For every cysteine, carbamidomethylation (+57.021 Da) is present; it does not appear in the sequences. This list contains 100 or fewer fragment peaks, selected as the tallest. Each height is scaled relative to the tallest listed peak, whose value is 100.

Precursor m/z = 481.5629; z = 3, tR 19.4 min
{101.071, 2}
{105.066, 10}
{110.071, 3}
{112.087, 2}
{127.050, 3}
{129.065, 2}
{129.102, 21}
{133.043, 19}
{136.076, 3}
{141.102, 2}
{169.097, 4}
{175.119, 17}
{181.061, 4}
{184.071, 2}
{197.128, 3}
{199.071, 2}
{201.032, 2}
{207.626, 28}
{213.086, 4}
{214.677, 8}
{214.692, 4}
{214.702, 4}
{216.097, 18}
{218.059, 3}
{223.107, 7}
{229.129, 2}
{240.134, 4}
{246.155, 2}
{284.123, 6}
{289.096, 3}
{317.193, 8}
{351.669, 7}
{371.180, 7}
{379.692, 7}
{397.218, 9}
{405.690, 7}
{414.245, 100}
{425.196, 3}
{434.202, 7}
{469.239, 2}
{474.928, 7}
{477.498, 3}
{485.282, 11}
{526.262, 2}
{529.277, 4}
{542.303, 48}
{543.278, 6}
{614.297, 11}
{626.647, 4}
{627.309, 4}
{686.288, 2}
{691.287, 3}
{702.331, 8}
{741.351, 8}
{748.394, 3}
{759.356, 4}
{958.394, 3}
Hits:
  SQKPDAGGCGAPAAR (very high, 99%)
Mods: only the fixed ones
Formula: C57H95N21O21S
Precursor mass error: -4.4 ppm
Explained intensity: 73%
Protein match: TBC1 domain family member 4 (Tbc1d4, Q8BYJ6)
What each peak is: 101.071 immonium Q; 112.087 immonium R-NH3; 129.065 internal AG; 133.043 immonium C(cam); 141.102 internal AP-CO; 169.097 internal AP; 175.119 y(1); 199.071 b(2)-NH3; 207.626 y(4) 2+; 213.086 internal PD; 216.097 b(2); 218.059 internal GC; 229.129 y(2)-NH3; 240.134 internal APA; 246.155 y(2); 284.123 internal PDA; 289.096 internal CGA; 317.193 y(3); 351.669 y(7) 2+; 371.180 b(8) 2+; 397.218 y(4)-NH3; 414.245 y(4); 469.239 internal QKPD; 485.282 y(5); 542.303 y(6); 614.297 y(13) 2+; 627.309 b(6); 702.331 y(7); 741.351 b(8); 759.356 y(8); 958.394 b(10)

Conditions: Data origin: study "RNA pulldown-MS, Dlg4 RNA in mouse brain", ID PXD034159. Biological source: Mus musculus. Enzymatic digestion was performed using trypsin. Instrument for these spectra: Q Exactive HF.